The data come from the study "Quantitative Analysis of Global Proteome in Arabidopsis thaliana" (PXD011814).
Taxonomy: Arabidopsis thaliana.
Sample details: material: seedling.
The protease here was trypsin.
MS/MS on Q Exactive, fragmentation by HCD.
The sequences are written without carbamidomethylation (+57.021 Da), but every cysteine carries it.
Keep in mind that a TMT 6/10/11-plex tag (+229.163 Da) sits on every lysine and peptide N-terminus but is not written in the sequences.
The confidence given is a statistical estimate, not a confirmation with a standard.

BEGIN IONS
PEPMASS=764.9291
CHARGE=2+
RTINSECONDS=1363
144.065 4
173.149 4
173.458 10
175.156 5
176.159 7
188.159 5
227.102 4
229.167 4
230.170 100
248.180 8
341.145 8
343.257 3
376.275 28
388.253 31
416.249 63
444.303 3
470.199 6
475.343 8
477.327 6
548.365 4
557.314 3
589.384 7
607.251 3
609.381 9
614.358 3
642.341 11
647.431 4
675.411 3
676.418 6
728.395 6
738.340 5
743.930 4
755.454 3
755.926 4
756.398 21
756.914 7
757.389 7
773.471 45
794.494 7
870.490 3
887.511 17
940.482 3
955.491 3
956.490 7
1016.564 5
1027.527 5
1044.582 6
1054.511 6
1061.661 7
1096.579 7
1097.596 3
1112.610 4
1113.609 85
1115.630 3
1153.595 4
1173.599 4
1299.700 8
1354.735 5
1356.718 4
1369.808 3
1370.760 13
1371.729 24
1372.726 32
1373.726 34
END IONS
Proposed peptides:
#1 WPENPSNVK [99%]
Modifications: only the fixed ones | Calculated monoisotopic mass: 1527.8451 Da | Bonds covered: 8 of 8 | Residues the ladder does not order: none
Explained peaks: internal-PE 227.102 | whole tag 230.170 | internal-PEN 341.145 | y1 376.275 | a1 388.253 | b1 416.249 | y2 475.343 | y8^2 557.314 | y3 589.384 | a3 614.358 | b3 642.341 | y4 676.418 | a4 728.395 | y5-H2O 755.454 | p-H2O^2 755.926 | b4 756.398 | y5 773.471 | y6-NH3 870.490 | y6 887.511 | b6 940.482 | y7 1016.564 | b7 1054.511 | y8-NH3 1096.579 | y8 1113.609 | b8 1153.595